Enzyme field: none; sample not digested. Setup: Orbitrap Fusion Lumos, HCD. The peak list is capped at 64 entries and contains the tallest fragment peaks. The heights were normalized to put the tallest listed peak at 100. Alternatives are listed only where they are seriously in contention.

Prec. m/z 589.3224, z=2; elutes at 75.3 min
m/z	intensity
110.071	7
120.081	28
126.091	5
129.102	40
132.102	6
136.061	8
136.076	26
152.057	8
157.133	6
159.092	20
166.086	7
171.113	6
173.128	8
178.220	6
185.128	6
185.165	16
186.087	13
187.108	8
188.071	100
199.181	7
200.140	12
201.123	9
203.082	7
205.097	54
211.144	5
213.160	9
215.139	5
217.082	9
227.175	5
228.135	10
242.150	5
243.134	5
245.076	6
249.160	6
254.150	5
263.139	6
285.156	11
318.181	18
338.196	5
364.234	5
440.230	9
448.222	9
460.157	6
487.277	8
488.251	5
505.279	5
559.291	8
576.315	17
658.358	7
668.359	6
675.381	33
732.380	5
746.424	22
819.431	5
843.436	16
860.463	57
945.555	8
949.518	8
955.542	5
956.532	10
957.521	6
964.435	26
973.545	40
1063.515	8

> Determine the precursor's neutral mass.
Using (m/z − 1.00728) × 2, the mass is 1176.630 Da.

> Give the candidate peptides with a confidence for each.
{"KVYNAVANLW": "secure, 99%"}

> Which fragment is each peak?
imm(Y) (136.076), imm(W) (159.092), internal-AV (171.113), internal-NA (186.087), internal-NL-CO (200.140), y1 (205.097), b2-NH3 (211.144), internal-NL (228.135), internal-AVA (242.150), internal-VY (263.139), internal-NAV (285.156), y2 (318.181), b6++ (338.196), internal-VYNA (448.222), b9++ (487.277), b4-NH3 (488.251), b4 (505.279), b5-NH3 (559.291), b5 (576.315), b6-NH3 (658.358), b6 (675.381), b7 (746.424), b8-NH3 (843.436), b8 (860.463), a9 (945.555), b9-H2O (955.542), b9-NH3 (956.532), b9 (973.545)